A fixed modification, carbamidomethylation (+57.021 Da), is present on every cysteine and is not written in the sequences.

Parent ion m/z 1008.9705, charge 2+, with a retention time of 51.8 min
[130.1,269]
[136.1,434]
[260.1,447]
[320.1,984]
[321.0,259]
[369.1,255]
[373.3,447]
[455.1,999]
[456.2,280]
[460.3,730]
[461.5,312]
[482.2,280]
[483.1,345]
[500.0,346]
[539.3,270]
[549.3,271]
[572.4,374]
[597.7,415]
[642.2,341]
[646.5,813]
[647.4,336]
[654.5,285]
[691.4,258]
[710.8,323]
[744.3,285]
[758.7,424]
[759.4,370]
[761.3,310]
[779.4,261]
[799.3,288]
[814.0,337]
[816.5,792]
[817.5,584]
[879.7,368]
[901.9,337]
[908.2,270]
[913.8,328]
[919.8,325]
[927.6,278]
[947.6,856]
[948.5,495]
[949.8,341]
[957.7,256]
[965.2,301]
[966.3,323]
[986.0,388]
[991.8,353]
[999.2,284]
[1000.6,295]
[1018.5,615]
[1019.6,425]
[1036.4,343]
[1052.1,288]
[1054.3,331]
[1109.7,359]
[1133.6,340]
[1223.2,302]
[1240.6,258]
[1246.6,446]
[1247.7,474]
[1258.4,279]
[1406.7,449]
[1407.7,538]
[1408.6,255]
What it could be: {"FGDYQCNNAMGLWSLIK": "50%", "FGDYQCNNAMGLWSIIK": "50%"}
Mass alone cannot separate the I and L versions.
Ion assignments, taking the likeliest candidate: a4 455.1, b3 320.1, y8 947.6, y5 646.5, y7 816.5, y4 460.3, y9 1018.5, y8 isotope 948.5, y12 1406.7, y2 260.1, y3 373.3, y11 1246.6, imm(Y) 136.1, y9 isotope 1019.6, y6 759.4, b4 483.1, y5 isotope 647.4, y4 isotope 461.5, b8 999.2, b11 1258.4, y1-NH3 130.1, b11-H2O 1240.6

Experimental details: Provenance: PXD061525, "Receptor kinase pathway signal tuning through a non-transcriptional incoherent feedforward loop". Sampled organism(s): Arabidopsis thaliana. Sample conditions: treatment: CLE45 peptide; material: roots; dose: 20 nM; time: 3 h treatment; extract: anti-GFP immunoprecipitate, gel lane 15-250 kDa. Digestion: trypsin. Spectra were acquired on Orbitrap Fusion. MS2 resolution: low (0.5 m/z tolerance).